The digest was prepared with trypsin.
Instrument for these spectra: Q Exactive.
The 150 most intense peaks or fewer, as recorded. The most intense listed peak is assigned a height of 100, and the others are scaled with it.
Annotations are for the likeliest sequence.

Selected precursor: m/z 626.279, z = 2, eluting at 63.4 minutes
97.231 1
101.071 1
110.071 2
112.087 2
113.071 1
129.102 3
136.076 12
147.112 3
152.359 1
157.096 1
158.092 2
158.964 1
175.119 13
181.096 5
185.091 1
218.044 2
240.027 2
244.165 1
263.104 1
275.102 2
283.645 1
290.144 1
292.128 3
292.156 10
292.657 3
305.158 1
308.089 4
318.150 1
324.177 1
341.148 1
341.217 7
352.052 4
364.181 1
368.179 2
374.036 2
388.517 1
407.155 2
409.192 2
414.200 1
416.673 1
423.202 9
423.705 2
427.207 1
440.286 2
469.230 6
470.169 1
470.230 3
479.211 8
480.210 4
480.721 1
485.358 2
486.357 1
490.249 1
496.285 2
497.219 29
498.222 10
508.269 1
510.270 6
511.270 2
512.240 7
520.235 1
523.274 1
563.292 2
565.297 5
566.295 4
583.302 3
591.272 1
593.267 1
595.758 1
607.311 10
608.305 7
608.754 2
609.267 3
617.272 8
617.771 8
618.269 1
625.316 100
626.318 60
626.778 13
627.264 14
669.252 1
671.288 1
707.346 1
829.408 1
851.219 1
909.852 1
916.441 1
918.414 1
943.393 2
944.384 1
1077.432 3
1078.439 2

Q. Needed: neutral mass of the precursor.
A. Mass (neutral) 1250.543 Da, computed as (m/z − 1.00728) × 2.

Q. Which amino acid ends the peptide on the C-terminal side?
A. Arginine, symbol R.

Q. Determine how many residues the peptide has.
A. Length: 9 residues.

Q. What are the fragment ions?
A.
175.119,y1
290.144,y2
583.302,y4
292.156,y4^2
423.202,y6^2
292.128,b2
407.155,b3
669.252,b5
1077.432,b8
158.092,y1-NH3
565.297,y4-H2O
283.645,y4-NH3^2
414.200,y6-H2O^2
943.393,y7-NH3
275.102,b2-NH3
617.272,prec-H2O^2
409.192,DHR internal
101.071,immonium Q
110.071,immonium H
112.087,immonium R-NH3
136.076,immonium Y
292.657,y4^2 isotope
423.705,y6^2 isotope
617.771,prec-H2O^2 isotope
618.269,prec-H2O^2 2nd isotope
1078.439,b8 isotope

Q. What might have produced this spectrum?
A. YQDFDHRDR
Chance of being right: 0.98

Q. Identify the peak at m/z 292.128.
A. The peak at m/z 292.128 is b2: the first 2 residues (YQ), charge 1+.

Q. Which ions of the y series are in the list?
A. y1, y2, y4 and y6.

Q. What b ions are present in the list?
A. b2, b3, b5 and b8.